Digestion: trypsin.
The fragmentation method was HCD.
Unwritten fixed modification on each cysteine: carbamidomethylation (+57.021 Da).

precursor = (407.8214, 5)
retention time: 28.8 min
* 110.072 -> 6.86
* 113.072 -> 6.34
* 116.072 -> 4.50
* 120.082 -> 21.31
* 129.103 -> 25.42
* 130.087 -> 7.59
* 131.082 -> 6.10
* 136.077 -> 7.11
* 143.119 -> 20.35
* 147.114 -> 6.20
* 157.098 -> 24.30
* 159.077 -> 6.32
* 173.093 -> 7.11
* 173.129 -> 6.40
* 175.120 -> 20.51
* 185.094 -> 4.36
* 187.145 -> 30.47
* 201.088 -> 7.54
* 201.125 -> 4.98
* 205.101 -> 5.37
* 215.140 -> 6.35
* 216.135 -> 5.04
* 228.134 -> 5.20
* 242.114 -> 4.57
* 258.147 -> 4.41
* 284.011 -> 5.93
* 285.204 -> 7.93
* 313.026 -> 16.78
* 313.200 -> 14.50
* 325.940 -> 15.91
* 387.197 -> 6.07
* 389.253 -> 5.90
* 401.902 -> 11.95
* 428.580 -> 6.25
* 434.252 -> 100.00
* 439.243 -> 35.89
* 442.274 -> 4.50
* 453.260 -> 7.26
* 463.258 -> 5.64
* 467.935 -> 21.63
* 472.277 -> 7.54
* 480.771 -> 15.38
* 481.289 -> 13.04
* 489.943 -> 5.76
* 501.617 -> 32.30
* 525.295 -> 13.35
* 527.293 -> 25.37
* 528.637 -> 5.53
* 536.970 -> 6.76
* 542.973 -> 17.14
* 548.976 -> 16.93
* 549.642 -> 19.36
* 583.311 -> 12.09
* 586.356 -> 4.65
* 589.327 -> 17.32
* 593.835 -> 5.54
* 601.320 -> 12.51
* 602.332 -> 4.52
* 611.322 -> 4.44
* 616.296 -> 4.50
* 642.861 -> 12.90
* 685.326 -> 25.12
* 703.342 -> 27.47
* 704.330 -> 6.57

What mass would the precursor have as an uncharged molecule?
The value is 2034.071 Da, the product of (m/z − 1.00728) and 5.

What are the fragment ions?
- 110.07: Imm-H
- 131.08: a2
- 159.08: b2
- 175.12: y1
- 242.11: b3-H2O
- 401.90: y11+++
- 434.25: y12+++
- 442.27: y4
- 467.94: y13+++
- 501.62: y14+++
- 525.30: y15+++
- 548.98: y16+++
- 593.84: y11-NH3++

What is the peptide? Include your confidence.
1. ASTMAATTPSRPAGHRLPGR, high

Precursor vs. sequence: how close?
The deviation from the calculated m/z of 407.8181 is +8.1 ppm.